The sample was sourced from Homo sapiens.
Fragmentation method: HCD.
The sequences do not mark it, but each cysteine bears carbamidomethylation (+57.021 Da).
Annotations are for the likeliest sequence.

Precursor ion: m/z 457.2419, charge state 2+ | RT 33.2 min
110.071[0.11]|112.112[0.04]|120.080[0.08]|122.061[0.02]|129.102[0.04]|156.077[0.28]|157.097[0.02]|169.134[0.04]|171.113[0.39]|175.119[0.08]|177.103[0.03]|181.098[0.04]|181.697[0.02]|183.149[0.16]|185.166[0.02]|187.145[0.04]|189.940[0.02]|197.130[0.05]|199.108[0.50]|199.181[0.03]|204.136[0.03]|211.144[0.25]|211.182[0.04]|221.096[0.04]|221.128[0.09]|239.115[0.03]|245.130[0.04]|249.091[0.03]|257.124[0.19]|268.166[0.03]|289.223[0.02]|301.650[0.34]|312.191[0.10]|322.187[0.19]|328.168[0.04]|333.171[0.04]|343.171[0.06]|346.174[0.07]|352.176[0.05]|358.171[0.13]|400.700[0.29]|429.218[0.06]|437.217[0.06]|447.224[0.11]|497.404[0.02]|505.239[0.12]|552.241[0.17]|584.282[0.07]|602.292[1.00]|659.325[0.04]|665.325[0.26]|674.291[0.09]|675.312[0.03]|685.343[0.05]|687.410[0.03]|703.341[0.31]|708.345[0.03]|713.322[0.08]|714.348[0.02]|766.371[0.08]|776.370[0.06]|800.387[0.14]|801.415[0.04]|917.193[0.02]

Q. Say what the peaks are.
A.
ion	m/z
imm. H	110.071
imm. F	120.080
y(1)	156.077
int. PT-CO	171.113
int. PT-H2O	181.098
a(2)	183.149
int. PT	199.108
b(2)	211.144
y(2)-H2O	239.115
int. PF	245.130
y(2)	257.124
y(5)²⁺	301.650
b(3)	312.191
y(6)-H2O²⁺	343.171
int. TPF	346.174
y(6)²⁺	352.176
y(3)	358.171
y(7)²⁺	400.700
int. TPFT	447.224
y(4)	505.239
y(5)-H2O	584.282
y(5)	602.292
y(6)	703.341
y(7)	800.387

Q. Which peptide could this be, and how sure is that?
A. LPTPFTTH (confident, 99%)